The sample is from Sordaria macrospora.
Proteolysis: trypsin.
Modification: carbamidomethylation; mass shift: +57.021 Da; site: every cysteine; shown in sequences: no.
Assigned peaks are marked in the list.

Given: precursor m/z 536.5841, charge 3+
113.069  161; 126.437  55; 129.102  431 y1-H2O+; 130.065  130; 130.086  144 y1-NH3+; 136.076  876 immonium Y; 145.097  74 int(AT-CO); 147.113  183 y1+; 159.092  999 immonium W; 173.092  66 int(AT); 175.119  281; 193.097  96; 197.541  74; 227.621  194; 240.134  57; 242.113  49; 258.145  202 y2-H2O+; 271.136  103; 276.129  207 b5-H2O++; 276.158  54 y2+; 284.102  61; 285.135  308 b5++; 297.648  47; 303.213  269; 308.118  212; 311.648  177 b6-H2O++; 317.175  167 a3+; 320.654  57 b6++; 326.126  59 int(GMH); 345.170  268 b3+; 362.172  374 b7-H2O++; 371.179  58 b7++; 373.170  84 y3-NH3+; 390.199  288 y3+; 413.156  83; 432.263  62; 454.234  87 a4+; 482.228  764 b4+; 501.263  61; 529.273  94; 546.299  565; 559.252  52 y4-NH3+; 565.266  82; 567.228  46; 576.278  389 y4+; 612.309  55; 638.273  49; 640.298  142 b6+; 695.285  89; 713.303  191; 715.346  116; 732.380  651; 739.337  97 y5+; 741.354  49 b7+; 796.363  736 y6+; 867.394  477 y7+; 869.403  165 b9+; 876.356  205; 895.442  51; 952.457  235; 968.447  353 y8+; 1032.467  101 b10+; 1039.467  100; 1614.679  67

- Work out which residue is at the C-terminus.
  Lysine [K].

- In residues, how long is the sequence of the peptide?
  Its length is 14 residues.

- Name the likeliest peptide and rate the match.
  RGMHSATAGYWNEK
Confidence: confident

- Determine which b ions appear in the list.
  b3, b4, b5, b6, b7, b9 and b10.

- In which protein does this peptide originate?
  Dynein light chain (SMACR_06309, A0A8S9A3J0), residues 75 to 88.

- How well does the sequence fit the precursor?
  Expected m/z 536.5843; deviation -0.4 ppm.

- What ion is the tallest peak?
  Peak at m/z 159.092, assigned immonium W: the immonium ion of tryptophan.